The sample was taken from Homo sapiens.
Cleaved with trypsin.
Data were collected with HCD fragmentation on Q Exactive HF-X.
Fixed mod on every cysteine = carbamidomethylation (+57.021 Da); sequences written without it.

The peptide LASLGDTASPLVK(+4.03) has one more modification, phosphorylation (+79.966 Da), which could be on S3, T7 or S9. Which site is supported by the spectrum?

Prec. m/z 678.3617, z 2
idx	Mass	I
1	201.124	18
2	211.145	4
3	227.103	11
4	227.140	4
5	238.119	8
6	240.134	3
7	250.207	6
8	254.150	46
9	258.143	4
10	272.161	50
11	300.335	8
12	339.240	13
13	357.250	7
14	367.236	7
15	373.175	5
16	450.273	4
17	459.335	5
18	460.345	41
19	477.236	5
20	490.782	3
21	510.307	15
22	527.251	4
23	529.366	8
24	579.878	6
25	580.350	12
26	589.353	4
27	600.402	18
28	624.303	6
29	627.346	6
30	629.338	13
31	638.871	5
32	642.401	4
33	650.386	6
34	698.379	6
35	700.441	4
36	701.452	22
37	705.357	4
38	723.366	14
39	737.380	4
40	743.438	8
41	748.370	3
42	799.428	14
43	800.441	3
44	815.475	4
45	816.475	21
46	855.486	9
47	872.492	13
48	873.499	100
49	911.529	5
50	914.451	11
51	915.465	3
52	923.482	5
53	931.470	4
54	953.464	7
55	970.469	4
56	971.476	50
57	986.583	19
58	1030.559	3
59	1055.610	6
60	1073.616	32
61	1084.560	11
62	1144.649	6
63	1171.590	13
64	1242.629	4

It sits on S9: LASLGDTAS(+79.97)PLVK(+4.03). ion(s): y5 at 627.346 and y6 at 698.379 | fits: S9 | does not fit: T7. Localization to S9 is in line with b3 at 272.161, y7 at 799.428 and y9 at 971.476; localization to S3 is not.

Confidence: 0.99
Peak assignments: 250.21: y2; 460.35: y4; 627.35: y5; 698.38: y6; 799.43: y7; 914.45: y8; 971.48: y9; 1084.56: y10; 1171.59: y11; 1242.63: y12; 272.16: b3; 529.37: y5-H3PO4; 600.40: y6-H3PO4; 701.45: y7-H3PO4; 816.48: y8-H3PO4; 873.50: y9-H3PO4; 953.46: y9-H2O; 477.24: y9-H2O++; 986.58: y10-H3PO4; 1073.62: y11-H3PO4; 1144.65: y12-H3PO4; 254.15: b3-H2O; 367.24: b4-H2O; 201.12: internal SL; 211.15: internal PL; 240.13: internal SLG-H2O; 258.14: internal SLG; 373.18: internal SLGD